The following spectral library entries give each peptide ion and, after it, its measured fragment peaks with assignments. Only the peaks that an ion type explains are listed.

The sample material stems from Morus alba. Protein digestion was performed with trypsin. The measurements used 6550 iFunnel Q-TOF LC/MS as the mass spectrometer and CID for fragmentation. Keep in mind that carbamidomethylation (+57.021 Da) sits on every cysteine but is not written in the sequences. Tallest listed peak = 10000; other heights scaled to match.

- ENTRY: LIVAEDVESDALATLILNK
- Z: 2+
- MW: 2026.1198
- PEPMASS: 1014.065
Ion m/z | I | label
72.080 | 4265 | immonium V
86.094 | 9590 | immonium L/I
129.103 | 2368 | y1-H2O
147.113 | 6055 | y1
199.177 | 3755 | a2
227.174 | 10000 | b2
261.161 | 4492 | y2
326.240 | 2571 | b3
374.241 | 8169 | y3
397.277 | 3325 | b4
413.235 | 2683 | int. IVAE
415.178 | 2808 | int. VAED
487.321 | 3918 | y4
526.323 | 2810 | b5
600.400 | 3821 | y5
641.342 | 4443 | b6
701.444 | 4126 | y6
740.407 | 2917 | b7
772.493 | 4182 | y7
885.573 | 3464 | y8
1071.646 | 2817 | y10
1142.572 | 2399 | b11
1158.662 | 3381 | y11
1287.703 | 4407 | y12
//
Posterior probability: 0.99